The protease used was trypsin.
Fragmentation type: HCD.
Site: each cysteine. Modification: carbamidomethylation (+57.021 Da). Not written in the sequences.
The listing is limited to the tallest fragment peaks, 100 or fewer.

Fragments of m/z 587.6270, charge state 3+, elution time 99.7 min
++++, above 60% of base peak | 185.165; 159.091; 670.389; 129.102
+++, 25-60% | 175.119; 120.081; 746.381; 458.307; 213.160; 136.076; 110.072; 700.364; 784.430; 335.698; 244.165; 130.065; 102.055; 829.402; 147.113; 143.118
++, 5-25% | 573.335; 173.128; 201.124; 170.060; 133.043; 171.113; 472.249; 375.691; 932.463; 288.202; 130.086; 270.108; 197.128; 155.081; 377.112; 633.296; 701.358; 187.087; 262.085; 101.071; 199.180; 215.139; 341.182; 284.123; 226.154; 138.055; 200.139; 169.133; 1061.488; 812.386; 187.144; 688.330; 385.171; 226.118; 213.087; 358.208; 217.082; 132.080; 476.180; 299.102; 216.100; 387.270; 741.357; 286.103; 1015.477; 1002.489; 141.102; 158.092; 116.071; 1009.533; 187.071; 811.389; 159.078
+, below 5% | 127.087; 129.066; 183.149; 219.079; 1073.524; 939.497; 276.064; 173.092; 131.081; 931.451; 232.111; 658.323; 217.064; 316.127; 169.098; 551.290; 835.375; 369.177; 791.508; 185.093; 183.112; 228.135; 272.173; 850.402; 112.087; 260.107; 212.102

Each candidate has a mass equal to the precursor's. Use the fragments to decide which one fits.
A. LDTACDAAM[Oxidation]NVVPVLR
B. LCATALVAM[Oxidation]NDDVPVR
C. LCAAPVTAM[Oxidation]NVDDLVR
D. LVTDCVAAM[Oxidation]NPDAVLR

Answer: D (LVTDCVAAM[Oxidation]NPDAVLR). Matched b and y ions per candidate: 3 for A, 2 for B, 3 for C and 10 for D.

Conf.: almost certain
Fragment annotation: imm(R-NH3) (112.087) | imm(C(cam)) (133.043) | y1-NH3 (158.092) | y1 (175.119) | a2 (185.165) | b2 (213.160) | internal PDA (284.123) | y2 (288.202) | y6(2+) (335.698) | internal TDC (377.112) | y3 (387.270) | y4 (458.307) | internal VTDC (476.180) | y5 (573.335) | y6 (670.389) | b6 (688.330) | b7-H2O (741.357) | y7 (784.430) | b8-H2O (812.386)
Likely also present: KGFNEGLWEIDNNPK/3 at m/z 587.62, with y1 (147.113) | y2 (244.165) | y3 (358.208) | y4 (472.249) | b6 (633.296) | y6 (700.364) | b7 (746.381) | y7 (829.402) | b8 (932.463) | y8 (1015.477)